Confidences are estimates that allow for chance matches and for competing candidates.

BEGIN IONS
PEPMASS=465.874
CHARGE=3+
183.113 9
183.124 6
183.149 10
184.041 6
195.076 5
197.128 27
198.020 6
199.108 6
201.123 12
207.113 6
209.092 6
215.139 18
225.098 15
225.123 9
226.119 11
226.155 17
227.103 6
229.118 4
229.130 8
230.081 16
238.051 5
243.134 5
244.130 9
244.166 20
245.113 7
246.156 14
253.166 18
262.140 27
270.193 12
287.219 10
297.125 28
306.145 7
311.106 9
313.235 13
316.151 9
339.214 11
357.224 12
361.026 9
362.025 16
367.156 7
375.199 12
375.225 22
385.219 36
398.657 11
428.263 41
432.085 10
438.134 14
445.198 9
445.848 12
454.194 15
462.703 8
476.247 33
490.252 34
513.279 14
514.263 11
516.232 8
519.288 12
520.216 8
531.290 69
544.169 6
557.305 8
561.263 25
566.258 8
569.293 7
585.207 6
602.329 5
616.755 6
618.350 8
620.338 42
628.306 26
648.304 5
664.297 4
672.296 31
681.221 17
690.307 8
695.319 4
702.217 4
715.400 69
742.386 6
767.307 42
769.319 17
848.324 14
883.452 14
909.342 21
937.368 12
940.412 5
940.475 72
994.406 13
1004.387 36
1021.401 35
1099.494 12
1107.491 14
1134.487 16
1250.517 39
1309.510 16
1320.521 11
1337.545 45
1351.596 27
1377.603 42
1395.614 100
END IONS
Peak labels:
244.130 y(2)-H2O+
245.113 y(2)-NH3+
253.166 b(2)-NH3+
262.140 y(2)+
270.193 b(2)+
357.224 a(3)+
375.225 y(3)+
385.219 b(3)+
490.252 y(4)+
618.350 y(5)+
681.221 b(5)+
715.400 y(6)+
1021.401 b(8)+
1134.487 b(9)+
1395.614 precursor+
Candidate sequences:
1. LRDENPKDLDK and an iron(III) ion in place of three protons (+52.911 Da), position not fixed by the fragments (0.90)
From protein: Acetyl-CoA carboxylase (ACC1, Q00955) | Position in protein: 954-964 | Neutral mass: 1394.600 Da

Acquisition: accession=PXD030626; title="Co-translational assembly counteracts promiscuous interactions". Taxon: Saccharomyces cerevisiae. Sample conditions: material: affinity pull-down eluate. Proteolytic enzyme: trypsin. For these measurements the instrument was Orbitrap Fusion Lumos. Fragment peaks have been charge-reduced to 1+ wherever their charge could be determined.